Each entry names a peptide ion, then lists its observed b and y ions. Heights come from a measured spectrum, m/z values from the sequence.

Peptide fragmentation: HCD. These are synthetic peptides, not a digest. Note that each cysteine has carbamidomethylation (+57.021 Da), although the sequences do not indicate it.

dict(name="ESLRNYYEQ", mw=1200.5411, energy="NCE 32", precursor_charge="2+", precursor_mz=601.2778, m_z=np.array([147.076, 1055.479, 926.437, 763.373, 600.310, 486.267, 217.082, 276.119, 985.474, 872.390]), RelativeIntensity=np.array([100, 87, 80, 64, 22, 11, 10, 9, 8, 7]), assignment=["y1", "b8", "b7", "b6", "b5", "b4", "b2", "y2", "y7", "y6"])

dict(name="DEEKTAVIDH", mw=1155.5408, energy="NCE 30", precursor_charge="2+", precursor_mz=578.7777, m_z=np.array([156.077, 271.104, 655.341, 245.077, 456.743, 1001.479, 384.188, 554.293, 783.436, 773.368, 374.119, 483.256, 603.262, 392.222, 521.264, 674.299, 912.479, 886.452, 502.214]), RelativeIntensity=np.array([100, 66, 61, 43, 30, 29, 28, 24, 21, 20, 18, 16, 14, 12, 12, 12, 12, 11, 8]), assignment=["y1", "y2", "y6", "b2", "y8(2+)", "b9", "y3", "y5", "y7", "b7", "b3", "y4", "b5", "y7(2+)", "y9(2+)", "b6", "y8", "b8", "b4"])

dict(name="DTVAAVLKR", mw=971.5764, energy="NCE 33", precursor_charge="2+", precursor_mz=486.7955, m_z=np.array([657.441, 586.404, 756.509, 217.082, 515.366, 378.758, 175.119, 416.298, 316.150, 329.224, 387.187, 303.214, 293.705, 429.282, 458.225]), RelativeIntensity=np.array([100, 52, 30, 24, 22, 13, 12, 12, 11, 11, 8, 5, 4, 4, 4]), assignment=["y6", "y5", "y7", "b2", "y4", "y7(2+)", "y1", "y3", "b3", "y6(2+)", "b4", "y2", "y5(2+)", "y8(2+)", "b5"])

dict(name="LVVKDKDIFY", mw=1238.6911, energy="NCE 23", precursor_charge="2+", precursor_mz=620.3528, m_z=np.array([529.816, 213.160, 514.277, 329.150, 911.556, 1027.546, 928.477, 182.081, 800.383, 1058.625, 563.811, 798.472, 312.228, 456.282, 683.445, 464.742, 1126.614, 442.234, 685.356]), RelativeIntensity=np.array([100, 73, 73, 70, 67, 58, 40, 32, 27, 22, 19, 15, 11, 6, 6, 4, 4, 3, 3]), assignment=["b9(2+)", "b2", "y8(2+)", "y2", "b8", "y8", "y7", "y1", "y6", "b9", "y9(2+)", "b7", "b3", "b8(2+)", "b6", "y7(2+)", "y9", "y3", "y5"])

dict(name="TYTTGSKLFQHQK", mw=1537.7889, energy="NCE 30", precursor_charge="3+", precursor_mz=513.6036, m_z=np.array([637.846, 587.322, 265.118, 536.799, 687.357, 719.378, 147.113, 800.441, 275.171, 412.230, 366.166, 540.289, 1072.590, 696.849, 928.536]), RelativeIntensity=np.array([100, 26, 17, 13, 9, 9, 7, 7, 5, 5, 3, 3, 3, 2, 2]), assignment=["y11(2+)", "y10(2+)", "b2", "y9(2+)", "y5", "y12(2+)", "y1", "y6", "y2", "y3", "b3", "y4", "y9", "b12(2+)", "y7"])

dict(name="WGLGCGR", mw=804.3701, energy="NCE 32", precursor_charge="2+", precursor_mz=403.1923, m_z=np.array([619.298, 449.193, 562.277, 175.119, 244.108, 392.171, 232.140]), RelativeIntensity=np.array([100, 47, 32, 14, 11, 6, 5]), assignment=["y6", "y4", "y5", "y1", "b2", "y3", "y2"])

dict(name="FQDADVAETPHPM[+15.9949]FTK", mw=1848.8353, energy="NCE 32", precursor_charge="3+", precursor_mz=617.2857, m_z=np.array([639.317, 276.134, 873.429, 1174.556, 587.782, 391.161, 974.476, 1103.519, 437.218, 637.316, 787.861, 147.113, 388.692, 776.376, 487.742, 248.160, 395.229, 694.829, 730.348, 552.263, 577.225, 462.198, 542.264, 676.294, 747.331, 1273.625, 606.270, 728.314, 851.891, 1388.651]), RelativeIntensity=np.array([100, 89, 83, 46, 42, 35, 34, 29, 27, 23, 22, 18, 16, 14, 13, 12, 12, 12, 12, 10, 6, 4, 4, 4, 4, 4, 3, 2, 2, 2]), assignment=["y5", "b2", "y7", "y10", "y10(2+)", "b3", "y8", "y9", "y7(2+)", "y11(2+)", "y14(2+)", "y1", "y6(2+)", "y6", "y8(2+)", "y2", "y3", "y12(2+)", "y13(2+)", "y9(2+)", "b5", "b4", "y4", "b6", "b7", "y11", "b11(2+)", "b13(2+)", "y15(2+)", "y12"])

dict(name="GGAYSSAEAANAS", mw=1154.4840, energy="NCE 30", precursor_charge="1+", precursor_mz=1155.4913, m_z=np.array([794.332, 723.294, 865.369, 1050.449, 594.252, 349.151, 979.412, 436.183, 186.087, 523.215, 562.247, 291.130]), RelativeIntensity=np.array([100, 64, 60, 52, 38, 32, 27, 25, 23, 21, 11, 9]), assignment=["b9", "b8", "b10", "b12", "b7", "b4", "b11", "b5", "b3", "b6", "y6", "y3"])